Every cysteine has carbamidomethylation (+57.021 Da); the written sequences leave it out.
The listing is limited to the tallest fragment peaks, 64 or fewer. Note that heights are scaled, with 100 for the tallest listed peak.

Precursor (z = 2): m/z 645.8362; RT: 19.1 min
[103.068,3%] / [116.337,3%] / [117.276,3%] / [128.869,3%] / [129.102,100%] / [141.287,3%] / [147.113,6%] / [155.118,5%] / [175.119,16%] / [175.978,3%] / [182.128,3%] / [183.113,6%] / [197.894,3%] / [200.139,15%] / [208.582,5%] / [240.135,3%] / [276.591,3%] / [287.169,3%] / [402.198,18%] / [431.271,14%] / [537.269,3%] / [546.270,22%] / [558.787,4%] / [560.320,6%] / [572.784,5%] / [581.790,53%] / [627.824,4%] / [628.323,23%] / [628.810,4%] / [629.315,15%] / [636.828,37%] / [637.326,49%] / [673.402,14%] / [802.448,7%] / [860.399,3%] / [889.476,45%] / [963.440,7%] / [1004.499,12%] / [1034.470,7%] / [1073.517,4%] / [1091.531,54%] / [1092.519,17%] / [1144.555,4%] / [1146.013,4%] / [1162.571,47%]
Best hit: KASDSELERQK
Estimated probability: 0.99
Mods: none | Formula: C52H91N17O21 | Calculated mass: 1289.6575 Da | Mass error: +0.2 ppm | Share of listed intensity explained: 79% | Cleavages seen: 9 of 10 | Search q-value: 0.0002 | Order not fixed by the main ion series: R9-Q10
Labelled peaks:
[103.068,3%] [?] / [116.337,3%] [?] / [117.276,3%] [?] / [128.869,3%] [?] / [129.102,100%] [y1-H2O] / [141.287,3%] [?] / [147.113,6%] [y1] / [155.118,5%] [?] / [175.119,16%] [?] / [175.978,3%] [?] / [182.128,3%] [b2-H2O] / [183.113,6%] [b2-NH3] / [197.894,3%] [?] / [200.139,15%] [b2] / [208.582,5%] [?] / [240.135,3%] [?] / [276.591,3%] [?] / [287.169,3%] [b3] / [402.198,18%] [b4] / [431.271,14%] [y3] / [537.269,3%] [y9-H2O++] / [546.270,22%] [y9++] / [558.787,4%] [?] / [560.320,6%] [y4] / [572.784,5%] [b10++] / [581.790,53%] [y10++] / [627.824,4%] [?] / [628.323,23%] [?] / [628.810,4%] [?] / [629.315,15%] [?] / [636.828,37%] [parent-H2O++] / [637.326,49%] [parent-NH3++] / [673.402,14%] [y5] / [802.448,7%] [y6] / [860.399,3%] [b8] / [889.476,45%] [y7] / [963.440,7%] [?] / [1004.499,12%] [y8] / [1034.470,7%] [?] / [1073.517,4%] [y9-H2O] / [1091.531,54%] [y9] / [1092.519,17%] [?] / [1144.555,4%] [b10] / [1146.013,4%] [?] / [1162.571,47%] [y10]

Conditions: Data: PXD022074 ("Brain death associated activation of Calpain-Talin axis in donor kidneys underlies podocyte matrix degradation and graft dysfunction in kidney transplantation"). This one is from Homo sapiens. Recorded for this sample: run type: fraction series; material: kidney cortex biopsy, pooled; fraction: gel slice 03. The digesting enzyme was trypsin. Instrument of acquisition: Q Exactive HF.